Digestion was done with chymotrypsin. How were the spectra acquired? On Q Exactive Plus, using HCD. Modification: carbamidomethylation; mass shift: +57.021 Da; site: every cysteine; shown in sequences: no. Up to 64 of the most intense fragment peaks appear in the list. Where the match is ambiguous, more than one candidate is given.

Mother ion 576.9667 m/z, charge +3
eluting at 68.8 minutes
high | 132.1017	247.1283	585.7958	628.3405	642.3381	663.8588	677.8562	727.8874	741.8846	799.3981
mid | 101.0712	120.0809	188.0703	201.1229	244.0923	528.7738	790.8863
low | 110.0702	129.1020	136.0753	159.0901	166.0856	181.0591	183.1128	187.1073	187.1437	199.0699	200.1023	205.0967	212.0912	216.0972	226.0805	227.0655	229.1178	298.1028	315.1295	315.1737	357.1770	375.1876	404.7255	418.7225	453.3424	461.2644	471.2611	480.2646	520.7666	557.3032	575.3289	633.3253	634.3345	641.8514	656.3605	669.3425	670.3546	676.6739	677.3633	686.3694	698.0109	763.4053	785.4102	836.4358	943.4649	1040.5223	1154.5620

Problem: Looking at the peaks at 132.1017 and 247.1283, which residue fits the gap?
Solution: The two peaks differ by 115.0266; this matches aspartate (D), residue mass 115.0269.

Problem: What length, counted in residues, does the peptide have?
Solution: Residues: 15.

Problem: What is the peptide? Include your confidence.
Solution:
- SARLEVERDNLAQDL (99%)

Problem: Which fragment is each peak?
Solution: 101.0712 (Imm-Q) | 132.1017 (y1) | 200.1023 (internal AQ) | 216.0972 (internal QD-CO) | 229.1178 (y2-H2O) | 244.0923 (internal QD) | 247.1283 (y2) | 315.1295 (internal AQD) | 315.1737 (b3) | 357.1770 (y3-H2O) | 375.1876 (y3) | 471.2611 (b8++) | 528.7738 (b9++) | 557.3032 (b5) | 585.7958 (b10++) | 642.3381 (b11++) | 669.3425 (b12-NH3++) | 677.8562 (b12++) | 741.8846 (b13++) | 785.4102 (b7) | 790.8863 (b14-NH3++) | 799.3981 (b14++)

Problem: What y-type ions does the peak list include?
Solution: y1, y2 and y3.

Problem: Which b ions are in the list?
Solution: b3, b5, b7, b8, b9, b10, b11, b12, b13 and b14.

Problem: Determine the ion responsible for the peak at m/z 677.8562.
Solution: m/z 677.8562: b12++, the first 12 residues (SARLEVERDNLA), charge 2+.